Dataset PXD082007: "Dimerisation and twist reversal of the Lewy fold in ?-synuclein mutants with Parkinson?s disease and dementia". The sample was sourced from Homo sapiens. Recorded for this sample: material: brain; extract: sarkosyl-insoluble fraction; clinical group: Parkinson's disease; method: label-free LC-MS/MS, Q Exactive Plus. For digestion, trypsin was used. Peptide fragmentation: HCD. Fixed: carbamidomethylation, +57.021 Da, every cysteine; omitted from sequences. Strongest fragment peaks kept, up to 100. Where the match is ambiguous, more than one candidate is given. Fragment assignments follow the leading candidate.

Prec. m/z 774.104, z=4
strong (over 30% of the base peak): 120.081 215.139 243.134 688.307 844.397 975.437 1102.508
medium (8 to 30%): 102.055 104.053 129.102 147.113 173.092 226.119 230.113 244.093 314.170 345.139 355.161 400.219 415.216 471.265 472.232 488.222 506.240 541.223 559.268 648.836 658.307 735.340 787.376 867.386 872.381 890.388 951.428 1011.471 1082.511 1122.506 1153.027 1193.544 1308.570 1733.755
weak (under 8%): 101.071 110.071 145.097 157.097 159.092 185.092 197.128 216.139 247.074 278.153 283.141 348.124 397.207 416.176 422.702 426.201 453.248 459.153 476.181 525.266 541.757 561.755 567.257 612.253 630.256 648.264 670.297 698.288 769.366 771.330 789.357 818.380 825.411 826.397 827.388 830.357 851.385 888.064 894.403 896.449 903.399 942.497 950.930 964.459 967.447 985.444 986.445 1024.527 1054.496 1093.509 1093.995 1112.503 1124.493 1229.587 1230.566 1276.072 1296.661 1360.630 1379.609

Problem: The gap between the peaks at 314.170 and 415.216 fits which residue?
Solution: A gap of 101.046 fits threonine (T), residue mass 101.048.

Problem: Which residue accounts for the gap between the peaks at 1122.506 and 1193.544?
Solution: Delta = 71.038; match: alanine (A) (residue mass 71.037).

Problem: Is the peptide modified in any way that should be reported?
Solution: Nope.

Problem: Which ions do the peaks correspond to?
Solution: y1 +K = 147.113 | y2 +M = 278.153 | y4 +GH = 472.232 | y5 +S = 559.268 | y6 +E = 688.307 | y7 +V = 787.376 | y8 +G = 844.397 | y8++ = 422.702 | y9 +M = 975.437 | y9++ = 488.222 | y10 +F = 1122.506 | y10++ = 561.755 | y11 +A = 1193.544 | y12 +D = 1308.570 | y13 +A = 1379.609 | y16 +PQE = 1733.755 | y16++ = 867.386 | y21++ = 1102.508 | y21+++ = 735.340 | y22++ +T = 1153.027 | y24++ +DM = 1276.072 | b2 +LE = 243.134 | b3 +A = 314.170 | b4 +T = 415.216 | b6 +QD = 658.307 | b8 +MT = 890.388 | b13 = 1360.630 | b18++ = 950.930 | b19++ +A = 986.445 | y1-H2O = 129.102 | y6-H2O = 670.297 | y7-H2O = 769.366 | y21-H2O++ = 1093.509 | y21-NH3++ = 1093.995 | b4-H2O = 397.207 | b5-H2O = 525.266 | b7-H2O = 771.330 | b8-H2O = 872.381 | a2 = 215.139 | internal-AT-CO = 145.097 | internal-GV = 157.097 | internal-AT = 173.092 | internal-PS = 185.092 | internal-PQ = 226.119 | internal-TQ = 230.113 | internal-QD = 244.093 | internal-DM = 247.074 | internal-TQD = 345.139 | internal-DMT = 348.124 | internal-PQE = 355.161 | internal-PSSK = 400.219 | internal-ATQD = 416.176 | internal-APQE = 426.201 | internal-TQDM = 476.181 | internal-PQEAD = 541.223 | immonium Q = 101.071 | immonium E = 102.055 | immonium M = 104.053 | immonium H = 110.071 | immonium F = 120.081 | b18++ isotope = 951.428

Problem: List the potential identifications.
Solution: LEATQDMTPSSKAPQEADAFMGVESGHMK (high, 99%)